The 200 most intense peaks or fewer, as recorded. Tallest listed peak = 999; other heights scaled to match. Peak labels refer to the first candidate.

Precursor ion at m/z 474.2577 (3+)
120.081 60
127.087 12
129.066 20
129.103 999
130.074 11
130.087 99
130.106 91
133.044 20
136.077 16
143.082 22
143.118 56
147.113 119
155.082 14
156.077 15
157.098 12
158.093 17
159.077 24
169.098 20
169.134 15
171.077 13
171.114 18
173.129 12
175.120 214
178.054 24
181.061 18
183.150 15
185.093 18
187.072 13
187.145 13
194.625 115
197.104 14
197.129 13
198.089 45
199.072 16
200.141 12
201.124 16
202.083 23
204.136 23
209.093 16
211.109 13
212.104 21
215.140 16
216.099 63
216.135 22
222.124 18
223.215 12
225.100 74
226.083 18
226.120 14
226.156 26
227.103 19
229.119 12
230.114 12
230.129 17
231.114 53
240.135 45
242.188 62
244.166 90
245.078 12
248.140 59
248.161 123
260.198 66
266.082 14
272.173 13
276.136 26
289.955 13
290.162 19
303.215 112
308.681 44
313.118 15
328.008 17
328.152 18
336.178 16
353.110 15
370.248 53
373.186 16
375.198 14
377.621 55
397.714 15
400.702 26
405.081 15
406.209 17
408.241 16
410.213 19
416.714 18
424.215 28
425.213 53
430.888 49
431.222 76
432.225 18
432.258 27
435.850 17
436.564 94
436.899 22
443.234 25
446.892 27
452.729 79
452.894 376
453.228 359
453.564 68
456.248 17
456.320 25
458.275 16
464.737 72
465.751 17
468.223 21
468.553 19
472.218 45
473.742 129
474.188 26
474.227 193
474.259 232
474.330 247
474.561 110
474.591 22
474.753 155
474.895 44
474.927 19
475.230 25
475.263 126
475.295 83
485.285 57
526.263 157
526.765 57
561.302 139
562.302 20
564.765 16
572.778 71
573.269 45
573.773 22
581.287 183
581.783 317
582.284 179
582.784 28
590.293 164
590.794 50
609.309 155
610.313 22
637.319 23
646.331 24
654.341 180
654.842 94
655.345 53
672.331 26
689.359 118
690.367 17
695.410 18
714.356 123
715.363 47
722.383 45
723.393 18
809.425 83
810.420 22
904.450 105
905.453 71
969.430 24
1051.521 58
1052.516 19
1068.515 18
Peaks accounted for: y1 +R = 175.120, y2 +K = 303.215, y3 +E = 432.258, y4 +E = 561.302, y5 +Q = 689.359, y7 +SQ = 904.450, y7^2 = 452.729, y8 +F = 1051.521, y8^2 = 526.263, y9^2 +Q = 590.293, y10^2 +K = 654.341, y10^3 = 436.564, b2 +IK = 242.188, b3 +Q = 370.248, y1-NH3 = 158.093, y5-NH3 = 672.331, y5-H2O^2 = 336.178, y6-NH3^2 = 400.702, y9-H2O^2 = 581.287, y9-NH3^2 = 581.783, p^3 = 474.259, Imm-F = 120.081, y10^3 iso1 = 436.899, p^3 iso1 = 474.591, p^3 iso2 = 474.927, y8^2 iso1 = 526.765, y4 iso1 = 562.302, y9-NH3^2 iso1 = 582.284, y9-NH3^2 iso2 = 582.784, y9^2 iso1 = 590.794, y10^2 iso1 = 654.842, y10^2 iso2 = 655.345, y5 iso1 = 690.367, y7 iso1 = 905.453, y8 iso1 = 1052.516
Proposed peptide: IKQFSQQEEKR [99%]
PTMs: none
Calculated monoisotopic mass: 1419.7470 Da
Precursor mass error: +3.0 ppm
Bonds covered: 9 of 10
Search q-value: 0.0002
Source protein: Serine/threonine-protein kinase 10 (STK10, O94804)
Location: 840-850
Taxon: Homo sapiens
Measured neutral mass: 1419.751 Da
Order not fixed by the main ion series: S5-Q6

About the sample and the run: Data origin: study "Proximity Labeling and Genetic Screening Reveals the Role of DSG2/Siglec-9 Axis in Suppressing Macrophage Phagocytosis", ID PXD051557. Sample organism: Homo sapiens. Peptides were generated by digestion with trypsin. Fragment spectra were generated by HCD and measured on Q Exactive.